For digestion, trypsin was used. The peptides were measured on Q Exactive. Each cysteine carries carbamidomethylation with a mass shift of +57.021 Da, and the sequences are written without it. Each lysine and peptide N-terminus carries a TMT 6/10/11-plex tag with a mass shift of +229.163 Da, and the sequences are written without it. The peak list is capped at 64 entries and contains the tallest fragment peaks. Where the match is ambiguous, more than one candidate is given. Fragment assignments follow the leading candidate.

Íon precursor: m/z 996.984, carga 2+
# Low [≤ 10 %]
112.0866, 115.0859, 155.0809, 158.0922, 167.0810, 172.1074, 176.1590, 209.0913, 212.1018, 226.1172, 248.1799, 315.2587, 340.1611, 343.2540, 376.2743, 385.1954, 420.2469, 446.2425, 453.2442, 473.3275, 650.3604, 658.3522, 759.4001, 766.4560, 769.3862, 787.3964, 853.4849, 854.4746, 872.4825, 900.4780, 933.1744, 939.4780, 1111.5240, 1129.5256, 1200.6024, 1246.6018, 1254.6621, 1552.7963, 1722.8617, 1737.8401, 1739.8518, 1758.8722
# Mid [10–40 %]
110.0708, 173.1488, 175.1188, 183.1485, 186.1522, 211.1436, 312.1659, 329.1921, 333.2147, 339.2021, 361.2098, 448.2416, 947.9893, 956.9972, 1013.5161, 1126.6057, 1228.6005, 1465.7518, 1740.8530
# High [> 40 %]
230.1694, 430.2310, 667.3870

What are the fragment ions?
imm R-NH3: 112.0866
internal-PG: 155.0809
y1-NH3: 158.0922
y1: 175.1188
internal-PL-CO: 183.1485
internal-PL: 211.1436
internal-PN: 212.1018
internal-QP: 226.1172
whole tag: 230.1694
y3-NH3: 312.1659
y3: 329.1921
a1: 333.2147
internal-PLQ: 339.2021
internal-PNQ: 340.1611
b1: 361.2098
b2-H3PO4: 430.2310
internal-PNQL: 453.2442
y6-NH3: 650.3604
y6: 667.3870
y7: 766.4560
b5-H3PO4: 769.3862
y8: 853.4849
precursor-H3PO4++: 947.9893
y9: 1013.5161
y10: 1126.6057
b8-H3PO4: 1129.5256
b9-H3PO4: 1228.6005
y11: 1254.6621
y13: 1465.7518

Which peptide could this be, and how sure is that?
MS[Phospho]PNQLCSVPLQPGR 0.99

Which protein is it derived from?
Isoform 4 of Protein PAT1 homolog 1 (PATL1, Q86TB9-4), residues 232 to 246.

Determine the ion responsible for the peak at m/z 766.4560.
Ion: y7. m/z: 766.4560. Corresponds to the last 7 residues (VPLQPGR), charge 1+.